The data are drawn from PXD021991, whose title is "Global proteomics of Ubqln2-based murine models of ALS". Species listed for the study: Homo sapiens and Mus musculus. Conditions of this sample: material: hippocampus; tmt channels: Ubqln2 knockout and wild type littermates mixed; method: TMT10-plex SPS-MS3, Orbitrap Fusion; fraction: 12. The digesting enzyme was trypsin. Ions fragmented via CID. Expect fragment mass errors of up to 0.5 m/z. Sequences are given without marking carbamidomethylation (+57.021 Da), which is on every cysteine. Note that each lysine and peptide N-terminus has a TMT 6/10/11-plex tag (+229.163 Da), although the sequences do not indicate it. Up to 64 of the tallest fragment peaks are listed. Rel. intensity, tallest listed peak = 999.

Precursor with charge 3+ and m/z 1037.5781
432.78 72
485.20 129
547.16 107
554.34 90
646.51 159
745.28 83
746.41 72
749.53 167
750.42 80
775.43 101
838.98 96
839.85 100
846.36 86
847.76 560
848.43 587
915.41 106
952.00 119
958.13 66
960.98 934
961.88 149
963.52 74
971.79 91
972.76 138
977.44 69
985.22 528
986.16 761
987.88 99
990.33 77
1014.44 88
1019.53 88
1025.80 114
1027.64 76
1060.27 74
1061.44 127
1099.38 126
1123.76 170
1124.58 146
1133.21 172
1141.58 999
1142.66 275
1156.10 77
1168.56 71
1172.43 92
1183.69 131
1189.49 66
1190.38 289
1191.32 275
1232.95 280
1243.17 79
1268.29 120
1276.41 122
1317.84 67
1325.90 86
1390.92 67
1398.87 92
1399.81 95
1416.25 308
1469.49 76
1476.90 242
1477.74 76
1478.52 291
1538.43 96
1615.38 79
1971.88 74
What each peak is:
547.16 y3
646.51 y4 or b4
745.28 y5
775.43 b5
838.98 y12-H2O^2
846.36 b6
848.43 y12^2
915.41 y7
952.00 y14-H2O^2
960.98 y14^2
985.22 b14^2
1025.80 y15^2
1027.64 y8-NH3
1061.44 b8
1133.21 y17^2
1141.58 y9
1142.66 y9 M+1
1168.56 y18^2
1172.43 b9-H2O
1183.69 b18^2
1190.38 b9
1232.95 b19^2 or y19^2
1276.41 y20^2
1390.92 y22^2
Peptide: TEVSEANTEPEPVKPEGLVVNGK
Probability correct: 99%
Modifications: only the fixed ones | Elemental formula: C128[13C]12H231N30[15N]3O45 | Calculated mass: 3109.7115 Da | Bonds covered: 11 of 22 | Species: Mus musculus | Neutral mass: 3109.712 Da